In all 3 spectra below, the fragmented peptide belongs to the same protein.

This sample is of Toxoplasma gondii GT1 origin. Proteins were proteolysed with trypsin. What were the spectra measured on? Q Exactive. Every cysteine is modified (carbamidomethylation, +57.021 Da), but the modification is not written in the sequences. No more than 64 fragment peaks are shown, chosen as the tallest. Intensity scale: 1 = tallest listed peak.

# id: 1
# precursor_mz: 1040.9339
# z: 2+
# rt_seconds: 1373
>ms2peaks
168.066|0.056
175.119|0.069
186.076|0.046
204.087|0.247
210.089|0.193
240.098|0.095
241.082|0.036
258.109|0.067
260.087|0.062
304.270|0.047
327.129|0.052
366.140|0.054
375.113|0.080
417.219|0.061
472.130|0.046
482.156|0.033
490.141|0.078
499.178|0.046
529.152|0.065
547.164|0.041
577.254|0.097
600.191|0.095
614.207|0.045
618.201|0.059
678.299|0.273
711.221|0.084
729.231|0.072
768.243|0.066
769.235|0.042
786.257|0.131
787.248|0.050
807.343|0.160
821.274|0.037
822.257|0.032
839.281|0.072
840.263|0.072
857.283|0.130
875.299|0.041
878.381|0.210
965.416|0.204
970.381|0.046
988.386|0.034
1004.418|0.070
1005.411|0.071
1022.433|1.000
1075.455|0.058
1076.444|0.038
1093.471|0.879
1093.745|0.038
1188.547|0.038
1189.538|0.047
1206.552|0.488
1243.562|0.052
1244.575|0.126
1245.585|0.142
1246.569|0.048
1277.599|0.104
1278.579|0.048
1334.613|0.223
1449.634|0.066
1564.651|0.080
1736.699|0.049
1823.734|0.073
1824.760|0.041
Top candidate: EQSGDDDGALAGSAETCNQR
Confidence: 0.99
Other contenders: n/a
Fragment ions: 175.119 = y1, 240.098 = b2-H2O, 241.082 = b2-NH3, 258.109 = b2, 260.087 = internal SGD, 327.129 = b3-H2O, 375.113 = internal SGDD, 417.219 = y3, 499.178 = b5-H2O, 577.254 = y4, 614.207 = b6-H2O, 678.299 = y5, 729.231 = b7-H2O, 786.257 = b8-H2O, 787.248 = b8-NH3, 807.343 = y6, 857.283 = b9-H2O, 875.299 = b9, 878.381 = y7, 965.416 = y8, 970.381 = b10-H2O, 988.386 = b10, 1004.418 = y9-H2O, 1005.411 = y9-NH3, 1022.433 = y9, 1075.455 = y10-H2O, 1076.444 = y10-NH3, 1093.471 = y10, 1188.547 = y11-H2O, 1189.538 = y11-NH3, 1206.552 = y11, 1277.599 = y12, 1334.613 = y13, 1449.634 = y14, 1564.651 = y15, 1736.699 = y17, 1823.734 = y18

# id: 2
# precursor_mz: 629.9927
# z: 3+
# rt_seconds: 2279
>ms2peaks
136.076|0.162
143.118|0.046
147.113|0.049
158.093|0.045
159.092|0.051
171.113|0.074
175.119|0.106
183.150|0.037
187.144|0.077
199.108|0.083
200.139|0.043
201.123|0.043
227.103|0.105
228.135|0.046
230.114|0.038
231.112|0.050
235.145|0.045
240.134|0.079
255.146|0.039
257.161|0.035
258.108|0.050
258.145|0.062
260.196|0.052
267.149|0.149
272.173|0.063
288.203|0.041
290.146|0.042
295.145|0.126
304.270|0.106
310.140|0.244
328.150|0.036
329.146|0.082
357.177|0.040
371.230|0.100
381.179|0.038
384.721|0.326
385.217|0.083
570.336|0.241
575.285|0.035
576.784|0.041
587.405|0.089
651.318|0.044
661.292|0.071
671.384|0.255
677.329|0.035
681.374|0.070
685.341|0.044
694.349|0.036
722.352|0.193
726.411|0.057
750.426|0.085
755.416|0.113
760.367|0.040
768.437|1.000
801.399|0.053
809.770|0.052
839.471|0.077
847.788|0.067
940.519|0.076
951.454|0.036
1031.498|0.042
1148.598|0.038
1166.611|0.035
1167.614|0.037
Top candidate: FFVQEAPETAPTGQLPR
Confidence: 0.99
Other contenders: n/a
Fragment ions: 158.093 = y1-NH3, 171.113 = internal PT-CO, 175.119 = y1, 199.108 = internal PT, 200.139 = internal VQ-CO, 227.103 = internal PE, 228.135 = internal VQ, 230.114 = internal QE-CO, 255.146 = y2-NH3, 257.161 = y4^2+, 258.108 = internal QE, 267.149 = a2, 272.173 = y2, 295.145 = b2, 310.140 = internal PET-H2O, 328.150 = internal PET, 329.146 = internal QEA, 357.177 = internal VQE, 384.721 = y7^2+, 570.336 = y5, 651.318 = b5, 671.384 = y6, 722.352 = b6, 750.426 = y7-H2O, 768.437 = y7, 801.399 = b7-H2O, 839.471 = y8, 940.519 = y9, 1148.598 = y11-H2O, 1166.611 = y11, 1167.614 = y11 M+1

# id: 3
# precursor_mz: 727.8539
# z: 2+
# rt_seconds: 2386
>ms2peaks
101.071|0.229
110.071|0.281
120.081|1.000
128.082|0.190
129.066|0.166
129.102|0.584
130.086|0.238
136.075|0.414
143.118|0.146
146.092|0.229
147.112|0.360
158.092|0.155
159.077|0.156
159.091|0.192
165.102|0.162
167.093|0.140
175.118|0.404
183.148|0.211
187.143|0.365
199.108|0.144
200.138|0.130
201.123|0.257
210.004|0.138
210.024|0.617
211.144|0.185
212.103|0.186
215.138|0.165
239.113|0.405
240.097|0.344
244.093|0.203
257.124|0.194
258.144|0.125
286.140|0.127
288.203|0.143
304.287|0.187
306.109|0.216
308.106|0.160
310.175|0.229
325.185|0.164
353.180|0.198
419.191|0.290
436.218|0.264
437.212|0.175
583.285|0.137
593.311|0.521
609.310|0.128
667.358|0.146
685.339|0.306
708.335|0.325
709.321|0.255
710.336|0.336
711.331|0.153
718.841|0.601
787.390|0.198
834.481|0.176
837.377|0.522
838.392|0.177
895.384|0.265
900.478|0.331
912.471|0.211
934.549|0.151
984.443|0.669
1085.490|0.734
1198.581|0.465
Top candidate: QQLTFEDSLMSR
Confidence: 0.99
Other contenders: n/a
Fragment ions: 101.071 = a1, 120.081 = Imm-F, 158.092 = y1-NH3, 175.118 = y1, 239.113 = b2-H2O, 240.097 = b2-NH3, 257.124 = b2, 353.180 = b3-NH3, 419.191 = y7^2+, 593.311 = y5, 708.335 = y6, 718.841 = parent-H2O^2+, 837.377 = y7, 984.443 = y8, 1085.490 = y9, 1198.581 = y10

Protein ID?
MCM2/3/5 family protein (TGGT1_216730, S7VUI4).

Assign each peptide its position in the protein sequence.
EQSGDDDGALAGSAETCNQR (151-170), FFVQEAPETAPTGQLPR (340-356), QQLTFEDSLMSR (608-619).

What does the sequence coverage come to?
49 of the 1028 residues, or 5%.